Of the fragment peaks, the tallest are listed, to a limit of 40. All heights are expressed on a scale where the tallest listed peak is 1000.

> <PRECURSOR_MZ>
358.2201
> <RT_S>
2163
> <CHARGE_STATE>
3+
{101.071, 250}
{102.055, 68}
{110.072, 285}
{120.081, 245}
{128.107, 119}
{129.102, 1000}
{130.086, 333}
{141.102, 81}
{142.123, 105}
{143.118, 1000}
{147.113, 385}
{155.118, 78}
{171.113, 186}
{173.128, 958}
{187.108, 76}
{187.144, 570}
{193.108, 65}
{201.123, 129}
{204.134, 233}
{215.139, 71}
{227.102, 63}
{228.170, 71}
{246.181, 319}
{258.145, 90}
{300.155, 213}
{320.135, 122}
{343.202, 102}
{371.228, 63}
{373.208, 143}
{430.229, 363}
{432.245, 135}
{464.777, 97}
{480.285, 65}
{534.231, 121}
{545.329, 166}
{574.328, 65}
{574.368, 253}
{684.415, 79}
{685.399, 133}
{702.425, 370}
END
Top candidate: LSGLQTRLGK
Estimated confidence: 99%
Other contenders: none found
Modifications: none
Mass error: -1.5 ppm
Share of listed intensity explained: 49%
Bonds covered: 7 of 9
From protein: A-kinase anchor protein 9 (Akap9, Q70FJ1)
Protein's organism: Mus musculus
Neutral mass: 1071.638 Da
Order not shown by the fragments: T6-L8
Peak annotations: Q immonium = 101.071 | y1-18 = 129.102 | y1-17 = 130.086 | y1 = 147.113 | a2 = 173.128 | y2-17 = 187.108 | b2 = 201.123 | y2 = 204.134 | b3 = 258.145 | y6-17^2+ = 343.202 | b4 = 371.228 | y9^2+ = 480.285 | y5 = 574.368 | y6-18 = 684.415 | y6-17 = 685.399 | y6 = 702.425

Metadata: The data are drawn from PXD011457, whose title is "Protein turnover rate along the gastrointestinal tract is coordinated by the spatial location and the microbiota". Species sampled: Mus musculus. Experimental condition: fraction: SAX fraction pH 11. Proteins were proteolysed with trypsin. Fragmentation type: HCD.